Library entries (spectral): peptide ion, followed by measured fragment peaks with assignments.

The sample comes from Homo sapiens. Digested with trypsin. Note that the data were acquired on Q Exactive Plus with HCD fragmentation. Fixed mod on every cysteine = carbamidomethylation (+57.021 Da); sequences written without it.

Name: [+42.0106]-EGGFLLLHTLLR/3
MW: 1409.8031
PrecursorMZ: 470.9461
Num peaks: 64
98.061 52
102.055 88 E immonium
110.072 235 H immonium
120.081 999 F immonium
126.055 196
133.086 28
137.071 161
144.065 171 a1
144.080 31
155.081 53
165.066 239
175.119 135 y1
177.102 96 int(GF-CO)
183.076 117
193.061 197
199.132 24
199.180 190 int(LL-CO)
201.087 65 a2
205.097 100 int(GF)
211.071 101 b2-H2O
216.098 24
223.155 28 int(LH-CO)
227.175 144 int(LL)
229.082 61 b2
233.165 77 int(FL-CO)
250.082 26
251.150 50 int(LH)
260.073 31
261.160 70 int(FL)
262.118 45 int(GGF)
273.160 26
286.103 76 b3
288.202 31 y2
311.196 162 y5-H2O++
318.181 133 int(GFL)
320.201 341 y5++
329.181 29
367.738 84 y6-H2O++
369.155 73
375.202 36 int(GGFL)
376.743 149 y6++
397.149 26
401.287 83 y3
405.177 24 a4
424.276 28 y7-H2O++
431.265 33 int(GFLL)
433.172 54 b4
433.285 197 y7++
442.266 36
465.281 25 int(LLHT)
480.821 38 y8-H2O++
489.827 169 y8++
502.335 323 y4
546.258 24 b5
555.349 36
563.362 45 y9++
591.872 52 y10++
620.380 25 y11++
621.383 34 y5-H2O
622.371 35 y5-NH3
639.394 413 y5
752.477 268 y6
865.560 173 y7
978.648 42 y8
Estimated probability: 0.90